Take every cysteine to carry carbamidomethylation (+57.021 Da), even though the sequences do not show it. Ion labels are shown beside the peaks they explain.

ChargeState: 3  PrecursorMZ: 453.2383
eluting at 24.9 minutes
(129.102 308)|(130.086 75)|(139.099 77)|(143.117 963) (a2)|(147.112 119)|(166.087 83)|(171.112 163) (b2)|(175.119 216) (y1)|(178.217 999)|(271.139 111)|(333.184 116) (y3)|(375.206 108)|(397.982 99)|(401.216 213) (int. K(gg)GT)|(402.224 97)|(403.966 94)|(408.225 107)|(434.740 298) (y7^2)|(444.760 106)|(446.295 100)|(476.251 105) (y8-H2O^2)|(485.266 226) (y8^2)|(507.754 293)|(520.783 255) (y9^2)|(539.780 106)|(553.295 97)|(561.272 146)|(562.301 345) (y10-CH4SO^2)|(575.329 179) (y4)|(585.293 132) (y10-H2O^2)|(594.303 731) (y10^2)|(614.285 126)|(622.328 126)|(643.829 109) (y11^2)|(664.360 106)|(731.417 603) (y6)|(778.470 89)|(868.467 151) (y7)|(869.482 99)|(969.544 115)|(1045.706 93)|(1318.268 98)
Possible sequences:
- AVM(ox)ATHGVK(gg)GTR - 0.99
Mods: oxidation on M3 and a diglycine remnant of ubiquitin on K9
Theoretical neutral mass: 1356.6932 Da
Mass error: -0.1 ppm
Intensity explained: 55%
Species: Homo sapiens
Order not shown by the fragments: G7-V8, G10-T11

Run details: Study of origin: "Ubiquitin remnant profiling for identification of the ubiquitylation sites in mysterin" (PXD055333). The sample was taken from Homo sapiens. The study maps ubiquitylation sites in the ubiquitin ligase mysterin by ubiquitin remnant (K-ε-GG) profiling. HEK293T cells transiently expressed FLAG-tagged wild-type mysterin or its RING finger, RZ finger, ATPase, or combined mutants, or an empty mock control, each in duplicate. Sample conditions: strain: HEK293T; material: cells; genotype: mysterin wild type overexpression; extract: K-ε-GG ubiquitin remnant peptide enrichment. The enzyme used for digestion was trypsin. Instrument: Orbitrap Fusion Lumos; fragmentation: HCD.